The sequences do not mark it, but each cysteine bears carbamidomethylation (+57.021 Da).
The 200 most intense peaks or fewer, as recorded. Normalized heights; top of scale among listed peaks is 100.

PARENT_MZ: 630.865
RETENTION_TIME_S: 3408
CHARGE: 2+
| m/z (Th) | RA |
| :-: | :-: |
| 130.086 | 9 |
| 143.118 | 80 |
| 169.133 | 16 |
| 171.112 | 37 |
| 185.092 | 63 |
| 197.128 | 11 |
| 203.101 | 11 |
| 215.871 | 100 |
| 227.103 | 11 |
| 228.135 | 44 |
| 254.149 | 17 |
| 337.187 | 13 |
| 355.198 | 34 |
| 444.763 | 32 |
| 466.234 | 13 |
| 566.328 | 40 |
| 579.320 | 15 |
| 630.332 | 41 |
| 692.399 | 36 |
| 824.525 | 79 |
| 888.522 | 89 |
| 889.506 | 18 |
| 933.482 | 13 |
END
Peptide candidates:
1) GITTPVLIM[+15.9949]TAK 90%
Modified residues: oxidation on M9 | Elemental formula: C56H101N13O17S | Explained intensity: 66% | Backbone bonds with an ion: 5 of 11 | Species: Streptococcus mutans | Neutral mass: 1259.715 Da | Order not fixed by the main ion series: G1-I2, P5-V6, M9-K12
Peak annotations: 466.234 -> y4, 579.320 -> y5 +I, 692.399 -> y6 +L, 888.522 -> y8 +PV, 444.763 -> y8++, 171.112 -> b2 +GI, 130.086 -> y1-NH3, 824.525 -> y8-CH4SO, 254.149 -> b3-H2O, 355.198 -> b4-H2O, 143.118 -> a2, 169.133 -> internal PV-CO, 185.092 -> internal TT-H2O, 197.128 -> internal PV, 203.101 -> internal TT

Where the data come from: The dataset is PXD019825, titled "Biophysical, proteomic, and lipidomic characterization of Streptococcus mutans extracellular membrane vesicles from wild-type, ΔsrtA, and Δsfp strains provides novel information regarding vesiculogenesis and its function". Material from Streptococcus mutans serotype C was analysed. Sample conditions: material: cytoplasmic membrane; medium: Terleckyj defined medium; genotype: sfp deletion. Proteins were digested with trypsin. The instrument in this experiment was Q Exactive HF.